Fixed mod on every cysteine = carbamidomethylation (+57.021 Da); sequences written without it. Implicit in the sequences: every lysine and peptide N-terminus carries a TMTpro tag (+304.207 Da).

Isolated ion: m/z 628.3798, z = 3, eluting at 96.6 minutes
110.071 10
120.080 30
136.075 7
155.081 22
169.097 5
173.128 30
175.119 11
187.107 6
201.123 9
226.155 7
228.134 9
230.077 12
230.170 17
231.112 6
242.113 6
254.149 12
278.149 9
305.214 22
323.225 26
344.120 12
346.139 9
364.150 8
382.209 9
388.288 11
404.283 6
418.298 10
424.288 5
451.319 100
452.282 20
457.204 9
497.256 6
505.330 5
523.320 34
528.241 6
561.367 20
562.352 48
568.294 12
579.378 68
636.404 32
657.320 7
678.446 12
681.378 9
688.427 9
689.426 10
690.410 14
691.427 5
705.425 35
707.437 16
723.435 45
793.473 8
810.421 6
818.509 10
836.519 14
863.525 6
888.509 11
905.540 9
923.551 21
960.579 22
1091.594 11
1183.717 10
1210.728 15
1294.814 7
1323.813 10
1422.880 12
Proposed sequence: FALSLSPGVQQK
ID confidence: confident, 99%
Mods: only the fixed ones | Bond coverage: 10 of 11 | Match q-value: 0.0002 | Precursor neutral mass: 1882.118 Da | Stretches of unproven order: G8-V9
What each peak is:
F immonium: 120.080
int. PG: 155.081
int. LS-CO: 173.128
int. LS: 201.123
int. VQ: 228.134
int. SPG: 242.113
int. PGV: 254.149
tag ion: 305.214
int. PGVQ: 382.209
a1: 424.288
y1: 451.319
b1: 452.282
b2: 523.320
y2-H2O: 561.367
y2-NH3: 562.352
y2: 579.378
b3: 636.404
y3-H2O: 689.426
y3-NH3: 690.410
b4-H2O: 705.425
y3: 707.437
b4: 723.435
b5-H2O: 818.509
b5: 836.519
y5: 863.525
b6-H2O: 905.540
b6: 923.551
y6: 960.579

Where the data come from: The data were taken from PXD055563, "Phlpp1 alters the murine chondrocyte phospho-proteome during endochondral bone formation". Species: Mus musculus. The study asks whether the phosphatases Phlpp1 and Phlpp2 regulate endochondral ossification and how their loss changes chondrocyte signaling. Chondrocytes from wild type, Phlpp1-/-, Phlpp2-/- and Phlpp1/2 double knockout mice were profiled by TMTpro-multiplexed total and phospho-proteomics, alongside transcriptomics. Recorded for this sample: material: chondrocytes; extract: total protein (unenriched); fraction: 11. Protein digestion was performed with trypsin. Recorded on Orbitrap Fusion Lumos.